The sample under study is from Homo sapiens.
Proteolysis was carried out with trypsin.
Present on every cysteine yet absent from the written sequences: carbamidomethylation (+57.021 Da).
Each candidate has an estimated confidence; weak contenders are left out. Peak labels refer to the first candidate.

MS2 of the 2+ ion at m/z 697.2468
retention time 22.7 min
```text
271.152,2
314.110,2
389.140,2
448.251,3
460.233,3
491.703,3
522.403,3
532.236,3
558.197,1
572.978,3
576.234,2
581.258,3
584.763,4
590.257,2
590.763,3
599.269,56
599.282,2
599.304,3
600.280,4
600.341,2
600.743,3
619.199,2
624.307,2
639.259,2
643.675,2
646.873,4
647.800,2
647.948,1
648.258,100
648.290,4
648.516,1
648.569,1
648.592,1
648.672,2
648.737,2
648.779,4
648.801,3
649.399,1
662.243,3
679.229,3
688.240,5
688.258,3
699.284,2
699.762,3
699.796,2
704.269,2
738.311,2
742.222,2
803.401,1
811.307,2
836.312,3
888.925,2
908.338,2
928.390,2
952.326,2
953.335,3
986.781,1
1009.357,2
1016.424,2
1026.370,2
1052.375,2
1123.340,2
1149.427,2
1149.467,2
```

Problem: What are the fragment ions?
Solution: 314.110 (y2 +S[Phospho]K), 1123.340 (y8), 619.199 (y9^2+ +N), 271.152 (b2 +RN), 836.312 (b6), 742.222 (y6-H3PO4), 491.703 (b8-H3PO4^2+), 648.258 (prec-H3PO4^2+), 688.240 (prec-H2O^2+)

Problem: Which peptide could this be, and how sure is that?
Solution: RNPWS[Phospho]DDES[Phospho]K
ID confidence: 95%
Runners-up: none found